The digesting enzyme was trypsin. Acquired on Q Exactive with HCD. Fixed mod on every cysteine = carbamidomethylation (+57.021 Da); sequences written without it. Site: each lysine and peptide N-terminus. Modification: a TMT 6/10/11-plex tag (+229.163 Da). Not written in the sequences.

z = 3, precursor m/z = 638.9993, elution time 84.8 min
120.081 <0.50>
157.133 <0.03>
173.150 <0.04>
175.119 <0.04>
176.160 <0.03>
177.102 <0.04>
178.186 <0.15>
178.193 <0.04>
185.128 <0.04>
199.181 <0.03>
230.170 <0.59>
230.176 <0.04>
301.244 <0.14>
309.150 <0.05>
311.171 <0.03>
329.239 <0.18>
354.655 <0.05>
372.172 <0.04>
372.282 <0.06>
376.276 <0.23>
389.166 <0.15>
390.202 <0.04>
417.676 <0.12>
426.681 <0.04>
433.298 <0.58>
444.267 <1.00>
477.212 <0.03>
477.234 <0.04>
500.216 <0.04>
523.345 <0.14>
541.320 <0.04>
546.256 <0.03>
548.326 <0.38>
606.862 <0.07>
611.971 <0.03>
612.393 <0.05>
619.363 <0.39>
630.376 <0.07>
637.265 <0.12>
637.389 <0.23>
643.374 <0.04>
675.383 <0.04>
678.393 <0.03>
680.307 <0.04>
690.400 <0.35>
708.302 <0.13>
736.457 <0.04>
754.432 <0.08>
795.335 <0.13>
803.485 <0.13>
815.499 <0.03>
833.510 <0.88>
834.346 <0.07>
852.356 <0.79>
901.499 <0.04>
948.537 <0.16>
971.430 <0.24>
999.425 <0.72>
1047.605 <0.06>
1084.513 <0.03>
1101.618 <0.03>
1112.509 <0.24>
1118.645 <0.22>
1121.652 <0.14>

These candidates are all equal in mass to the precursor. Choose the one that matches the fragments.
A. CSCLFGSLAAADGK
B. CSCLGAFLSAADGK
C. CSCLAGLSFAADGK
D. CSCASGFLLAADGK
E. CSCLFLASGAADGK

Best fit: D

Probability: 99%
Explained peaks: 120.081 (Imm-F); 157.133 (int LA-CO); 185.128 (int LA); 230.170 (tag ion); 376.276 (y1); 390.202 (b1); 433.298 (y2); 477.234 (b2); 548.326 (y3); 619.363 (y4); 637.265 (b3); 680.307 (a4); 690.400 (y5); 708.302 (b4); 795.335 (b5); 803.485 (y6); 834.346 (b6-H2O); 852.356 (b6); 971.430 (a7); 999.425 (b7); 1084.513 (a8); 1112.509 (b8)